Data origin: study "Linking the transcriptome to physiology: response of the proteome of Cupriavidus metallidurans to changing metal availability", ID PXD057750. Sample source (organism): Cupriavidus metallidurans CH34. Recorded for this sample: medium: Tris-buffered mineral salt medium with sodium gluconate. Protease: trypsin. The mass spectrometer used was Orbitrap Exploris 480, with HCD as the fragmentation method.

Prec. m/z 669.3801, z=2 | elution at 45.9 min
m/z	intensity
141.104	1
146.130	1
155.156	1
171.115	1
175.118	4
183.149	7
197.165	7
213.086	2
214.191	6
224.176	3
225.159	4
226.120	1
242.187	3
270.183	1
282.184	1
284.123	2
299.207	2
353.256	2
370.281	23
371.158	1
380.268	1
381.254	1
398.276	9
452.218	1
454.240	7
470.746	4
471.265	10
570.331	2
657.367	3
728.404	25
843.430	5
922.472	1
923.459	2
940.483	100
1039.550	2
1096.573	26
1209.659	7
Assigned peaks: 175.118 y1 +R, 471.265 y4 +PQA, 570.331 y5 +V, 657.367 y6 +S, 728.404 y7 +A, 843.430 y8 +D, 940.483 y9 +P, 470.746 y9^2, 1039.550 y10 +V, 1096.573 y11 +G, 1209.659 y12 +I, 242.187 b2 +KI, 299.207 b3 +G, 398.276 b4 +V, 454.240 y4-NH3, 922.472 y9-H2O, 923.459 y9-NH3, 224.176 b2-H2O, 225.159 b2-NH3, 282.184 b3-NH3, 380.268 b4-H2O, 214.191 a2, 370.281 a4, 213.086 PD internal, 226.120 PQ internal, 270.183 IGV internal, 284.123 PDA internal, 371.158 PDAS internal
Best match: KIGVPDASVPQAR
ID confidence: firm, 99%
Elemental formula: C58H100N18O18; Explained intensity: 92%; Cleavages seen: 10 of 12; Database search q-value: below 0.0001; Source protein: Succinate--CoA ligase [ADP-forming] subunit beta (sucC, Q1LR71); Order not shown by the fragments: P10-A12